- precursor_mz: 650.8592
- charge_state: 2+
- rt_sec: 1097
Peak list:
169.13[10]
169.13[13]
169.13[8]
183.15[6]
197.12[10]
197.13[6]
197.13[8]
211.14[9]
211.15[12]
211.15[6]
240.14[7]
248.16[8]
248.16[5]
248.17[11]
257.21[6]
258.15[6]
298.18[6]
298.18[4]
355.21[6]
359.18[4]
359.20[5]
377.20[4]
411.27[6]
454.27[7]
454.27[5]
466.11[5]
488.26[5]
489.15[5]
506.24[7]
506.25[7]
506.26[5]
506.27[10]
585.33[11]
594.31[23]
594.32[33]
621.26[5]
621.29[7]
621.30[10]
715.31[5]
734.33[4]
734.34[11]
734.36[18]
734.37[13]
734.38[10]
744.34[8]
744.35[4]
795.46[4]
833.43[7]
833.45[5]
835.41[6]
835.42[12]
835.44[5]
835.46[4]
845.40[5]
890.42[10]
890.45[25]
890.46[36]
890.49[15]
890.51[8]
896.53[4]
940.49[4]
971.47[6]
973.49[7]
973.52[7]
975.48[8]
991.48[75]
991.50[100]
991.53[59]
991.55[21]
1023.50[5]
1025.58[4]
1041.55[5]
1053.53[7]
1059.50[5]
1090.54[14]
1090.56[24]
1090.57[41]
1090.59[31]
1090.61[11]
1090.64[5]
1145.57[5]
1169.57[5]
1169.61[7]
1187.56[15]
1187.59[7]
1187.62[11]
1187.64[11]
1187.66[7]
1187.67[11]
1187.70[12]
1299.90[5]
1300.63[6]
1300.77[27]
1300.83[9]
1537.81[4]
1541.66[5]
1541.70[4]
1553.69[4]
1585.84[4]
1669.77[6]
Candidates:
* IPVTGVLDEETK	0.99
Elemental formula: C57H97N13O21; Precursor error: +8.9 ppm; Backbone bonds with an ion: 10 of 11; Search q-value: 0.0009; Taxon: Homo sapiens; Measured neutral mass: 1299.704 Da; Order not fixed by the main ion series: T11-K12
Identified fragments: a2+ = 183.15; b2+ = 211.15; y2+ = 248.16; internal PVT = 298.18; y6-NH3++ = 359.18; y3-H2O+ = 359.20; y3+ = 377.20; b4+ = 411.27; internal PVTGV = 454.27; y4+ = 506.25; y11-H2O++ = 585.33; y11++ = 594.31; y5+ = 621.26; y6+ = 734.36; b8+ = 795.46; y7+ = 833.43; y8+ = 890.45; y9-H2O+ = 973.49; y9+ = 991.50; b10+ = 1053.53; y10+ = 1090.56; y11-H2O+ = 1169.61; y11+ = 1187.62

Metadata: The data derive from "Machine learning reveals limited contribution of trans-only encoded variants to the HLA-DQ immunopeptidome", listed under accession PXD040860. Organism(s): Homo sapiens. Conditions of this sample: run type: fraction series; strain: IHW09063; material: HLA-homozygous B lymphoblastoid cells; medium: RPMI with 15% fetal bovine serum and sodium pyruvate; extract: HLA-DQ-bound peptides (SPVL3 antibody affinity eluate); fraction: RP-HPLC fraction 20. Undigested sample; no protease applied. Instrument = TripleTOF 5600.